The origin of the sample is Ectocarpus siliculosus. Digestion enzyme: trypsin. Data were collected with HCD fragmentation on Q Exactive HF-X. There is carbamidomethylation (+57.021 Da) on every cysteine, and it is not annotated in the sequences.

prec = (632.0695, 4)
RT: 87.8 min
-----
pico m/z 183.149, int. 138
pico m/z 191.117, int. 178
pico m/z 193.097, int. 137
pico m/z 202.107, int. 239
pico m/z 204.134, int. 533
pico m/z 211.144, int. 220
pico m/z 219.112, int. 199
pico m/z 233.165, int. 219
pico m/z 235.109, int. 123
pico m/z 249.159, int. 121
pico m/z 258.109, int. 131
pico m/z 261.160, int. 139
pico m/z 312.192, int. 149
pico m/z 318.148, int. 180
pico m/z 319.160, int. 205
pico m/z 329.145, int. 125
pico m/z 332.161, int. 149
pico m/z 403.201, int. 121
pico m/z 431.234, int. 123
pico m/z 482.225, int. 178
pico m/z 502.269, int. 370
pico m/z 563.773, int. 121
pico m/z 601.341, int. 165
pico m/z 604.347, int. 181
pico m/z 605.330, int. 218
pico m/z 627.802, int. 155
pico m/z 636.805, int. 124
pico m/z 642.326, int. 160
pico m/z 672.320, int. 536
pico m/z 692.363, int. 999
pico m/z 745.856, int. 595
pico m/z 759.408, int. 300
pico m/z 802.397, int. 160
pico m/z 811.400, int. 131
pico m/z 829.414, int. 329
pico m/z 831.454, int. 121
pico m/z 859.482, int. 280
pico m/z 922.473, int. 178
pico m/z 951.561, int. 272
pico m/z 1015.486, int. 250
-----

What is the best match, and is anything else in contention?
VAM[Oxidation]LAVTGYLFAEQWHPLYDGK
Probability: 99%
Next best: -

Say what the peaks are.
m/z 183.149: int. PL-CO
m/z 191.117: int. FA-CO
m/z 204.134: y2+
m/z 211.144: int. PL
m/z 219.112: int. FA
m/z 233.165: int. LF-CO
m/z 258.109: int. EQ
m/z 261.160: int. LF
m/z 318.148: b3+
m/z 319.160: y3+
m/z 329.145: int. AEQ
m/z 332.161: int. AM[Oxidation]L
m/z 403.201: int. AM[Oxidation]LA
m/z 431.234: b4+
m/z 482.225: y4+
m/z 502.269: b5+
m/z 563.773: y9-NH3++
m/z 601.341: b6+
m/z 627.802: prec-NH3++++
m/z 636.805: y10++
m/z 672.320: y11++
m/z 692.363: y6+
m/z 745.856: y12++
m/z 759.408: b8+
m/z 802.397: y13++
m/z 811.400: y7-H2O+
m/z 829.414: y7+
m/z 922.473: b9+
m/z 1015.486: y8+

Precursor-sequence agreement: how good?
Computed m/z 632.0688, giving +1.1 ppm error.